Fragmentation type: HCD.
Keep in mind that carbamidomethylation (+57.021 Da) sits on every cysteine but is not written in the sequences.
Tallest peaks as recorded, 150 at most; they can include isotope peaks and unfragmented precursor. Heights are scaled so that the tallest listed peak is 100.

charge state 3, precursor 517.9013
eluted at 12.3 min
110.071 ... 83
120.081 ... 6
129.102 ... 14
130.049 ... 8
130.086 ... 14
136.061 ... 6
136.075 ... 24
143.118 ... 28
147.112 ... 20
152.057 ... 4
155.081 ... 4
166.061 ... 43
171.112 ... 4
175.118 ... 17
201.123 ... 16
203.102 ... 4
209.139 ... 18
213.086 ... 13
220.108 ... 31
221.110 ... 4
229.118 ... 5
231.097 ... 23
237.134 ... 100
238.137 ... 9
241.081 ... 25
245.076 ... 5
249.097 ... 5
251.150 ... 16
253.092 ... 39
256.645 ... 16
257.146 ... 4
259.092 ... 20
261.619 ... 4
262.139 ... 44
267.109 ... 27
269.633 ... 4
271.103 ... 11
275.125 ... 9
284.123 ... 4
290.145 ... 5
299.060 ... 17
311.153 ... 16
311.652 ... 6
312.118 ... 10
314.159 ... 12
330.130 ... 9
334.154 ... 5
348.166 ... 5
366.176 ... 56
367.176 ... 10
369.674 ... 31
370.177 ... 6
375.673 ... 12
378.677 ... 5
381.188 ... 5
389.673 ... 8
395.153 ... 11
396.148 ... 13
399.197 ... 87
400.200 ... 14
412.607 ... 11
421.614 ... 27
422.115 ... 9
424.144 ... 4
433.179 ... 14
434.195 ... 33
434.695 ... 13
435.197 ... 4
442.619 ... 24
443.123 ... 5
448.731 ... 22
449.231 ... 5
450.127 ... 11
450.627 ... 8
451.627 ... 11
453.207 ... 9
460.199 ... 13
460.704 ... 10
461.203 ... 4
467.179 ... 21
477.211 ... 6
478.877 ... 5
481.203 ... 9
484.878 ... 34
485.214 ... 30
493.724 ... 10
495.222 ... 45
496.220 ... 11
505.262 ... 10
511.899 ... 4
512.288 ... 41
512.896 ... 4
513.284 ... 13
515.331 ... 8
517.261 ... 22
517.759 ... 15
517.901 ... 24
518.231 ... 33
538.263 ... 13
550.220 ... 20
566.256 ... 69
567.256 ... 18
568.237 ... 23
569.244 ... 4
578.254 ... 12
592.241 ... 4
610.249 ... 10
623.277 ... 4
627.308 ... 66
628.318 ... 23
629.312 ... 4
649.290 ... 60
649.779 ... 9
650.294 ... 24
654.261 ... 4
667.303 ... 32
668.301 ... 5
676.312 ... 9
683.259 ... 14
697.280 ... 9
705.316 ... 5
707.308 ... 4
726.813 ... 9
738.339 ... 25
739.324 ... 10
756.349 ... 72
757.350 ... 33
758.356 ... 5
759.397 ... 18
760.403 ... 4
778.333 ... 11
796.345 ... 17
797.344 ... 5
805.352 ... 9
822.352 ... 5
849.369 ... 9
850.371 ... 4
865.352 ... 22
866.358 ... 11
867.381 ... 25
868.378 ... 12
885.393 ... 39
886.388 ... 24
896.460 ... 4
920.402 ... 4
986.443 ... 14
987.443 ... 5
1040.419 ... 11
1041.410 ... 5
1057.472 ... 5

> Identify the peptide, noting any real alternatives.
1. VHEEATEEDIHDK (prob. 99%)

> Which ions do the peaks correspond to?
m/z 110.071: Imm-H
m/z 129.102: y1-18
m/z 130.086: y1-17
m/z 147.112: y1
m/z 201.123: internal DI-28
m/z 203.102: internal TE-28
m/z 209.139: a2
m/z 213.086: internal TE-18
m/z 229.118: internal DI
m/z 231.097: internal TE
m/z 237.134: b2
m/z 238.137: b2 13C
m/z 241.081: internal EE-18
m/z 245.076: internal ED
m/z 249.097: internal HE-18
m/z 251.150: internal IH
m/z 253.092: internal HD
m/z 256.645: y4^2+
m/z 257.146: y4^2+ 13C
m/z 259.092: internal EE
m/z 262.139: y2
m/z 267.109: internal HE
m/z 312.118: internal EEA-18
m/z 314.159: y5^2+
m/z 330.130: internal EEA
m/z 334.154: b6^2+
m/z 348.166: b3-18
m/z 366.176: b3
m/z 367.176: b3 13C
m/z 369.674: y6-18^2+
m/z 370.177: y6-18^2+ 13C
m/z 378.677: y6^2+
m/z 381.188: y3-18
m/z 389.673: b7-18^2+
m/z 396.148: internal HEE
m/z 399.197: y3
m/z 400.200: y3 13C
m/z 434.195: y7-18^2+
m/z 434.695: y7-18^2+ 13C
m/z 435.197: y7-18^2+ 13C2
m/z 477.211: b4-18
m/z 481.203: internal DIHD
m/z 484.878: y12^3+
m/z 485.214: y12^3+ 13C
m/z 493.724: y8^2+
m/z 495.222: b4
m/z 511.899: p-18^3+
m/z 517.901: p^3+
m/z 518.231: p^3+ 13C
m/z 538.263: a5
m/z 566.256: b5
m/z 567.256: b5 13C
m/z 627.308: y5
m/z 649.290: b6-18
m/z 650.294: b6-18 13C
m/z 667.303: b6
m/z 668.301: b6 13C
m/z 726.813: y12^2+
m/z 738.339: y6-18
m/z 739.324: y6-17
m/z 756.349: y6
m/z 757.350: y6 13C
m/z 758.356: y6 13C2
m/z 778.333: b7-18
m/z 796.345: b7
m/z 797.344: b7 13C
m/z 867.381: y7-18
m/z 868.378: y7-18 13C
m/z 885.393: y7
m/z 986.443: y8
m/z 987.443: y8 13C
m/z 1040.419: b9
m/z 1057.472: y9